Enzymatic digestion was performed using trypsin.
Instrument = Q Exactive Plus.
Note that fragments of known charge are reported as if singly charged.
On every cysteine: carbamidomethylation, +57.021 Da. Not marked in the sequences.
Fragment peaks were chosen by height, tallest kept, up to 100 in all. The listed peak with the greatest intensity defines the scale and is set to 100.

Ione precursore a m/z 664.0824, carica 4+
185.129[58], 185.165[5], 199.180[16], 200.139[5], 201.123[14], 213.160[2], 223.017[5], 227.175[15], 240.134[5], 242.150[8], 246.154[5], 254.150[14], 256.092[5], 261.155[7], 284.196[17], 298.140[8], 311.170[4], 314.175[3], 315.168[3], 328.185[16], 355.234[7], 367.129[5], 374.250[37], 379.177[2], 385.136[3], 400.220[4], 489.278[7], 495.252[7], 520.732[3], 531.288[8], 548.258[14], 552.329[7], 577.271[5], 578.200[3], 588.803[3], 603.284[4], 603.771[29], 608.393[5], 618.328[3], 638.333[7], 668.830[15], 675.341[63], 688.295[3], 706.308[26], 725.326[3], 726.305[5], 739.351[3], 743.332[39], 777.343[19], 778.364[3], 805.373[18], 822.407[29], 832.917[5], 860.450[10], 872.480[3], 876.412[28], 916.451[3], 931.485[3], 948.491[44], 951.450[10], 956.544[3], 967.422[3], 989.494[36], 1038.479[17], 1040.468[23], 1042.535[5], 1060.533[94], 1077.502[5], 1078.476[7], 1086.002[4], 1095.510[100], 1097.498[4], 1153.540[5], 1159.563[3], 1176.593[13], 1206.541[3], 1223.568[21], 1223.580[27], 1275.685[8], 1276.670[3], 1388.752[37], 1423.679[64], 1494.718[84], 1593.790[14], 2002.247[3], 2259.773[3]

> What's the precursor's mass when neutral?
It comes to 2652.300 Da, via (m/z − 1.00728) × 4.

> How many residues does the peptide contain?
The peptide has 25 residues.

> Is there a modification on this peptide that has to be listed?
No, none to report.

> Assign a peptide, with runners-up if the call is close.
ALVAKDFDEAVASLQGSEFGEDARK (very strong)

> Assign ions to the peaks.
374.250 [y3] | 489.278 [y4] | 618.328 [y5] | 675.341 [y6] | 822.407 [y7] | 951.450 [y8] | 1038.479 [y9] | 1095.510 [y10] | 548.258 [y10^2] | 1223.568 [y11] | 668.830 [y12^2] | 1423.679 [y13] | 1494.718 [y14] | 1593.790 [y15] | 832.917 [y16^2] | 1086.002 [y20^2] | 185.129 [b2] | 284.196 [b3] | 355.234 [b4] | 860.450 [b8] | 989.494 [b9] | 495.252 [b9^2] | 1060.533 [b10] | 916.451 [b18^2] | 805.373 [y7-NH3] | 1077.502 [y10-H2O] | 1078.476 [y10-NH3] | 1206.541 [y11-NH3] | 603.284 [y11-H2O^2] | 603.771 [y11-NH3^2] | 739.351 [y14-NH3^2] | 1042.535 [b10-H2O] | 185.165 [int. LV-CO] | 200.139 [int. AK] | 201.123 [int. SL] | 213.160 [int. LV] | 242.150 [int. LQ] | 315.168 [int. AKD] | 400.220 [int. ASLQ]

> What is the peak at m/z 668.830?
Ion y12^2 is the peak at m/z 668.830: the last 12 residues (LQGSEFGEDARK), charge 2+.

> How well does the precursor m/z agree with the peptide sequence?
Referenced to the computed m/z of 664.0831, the error is -1.0 ppm.

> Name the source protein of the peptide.
Archaeal A1A0-type ATP synthase, subunit C (atpC, A0A060HTY0), residues 141 to 165.

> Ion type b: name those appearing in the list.
b2, b3, b4, b8, b9, b10 and b18.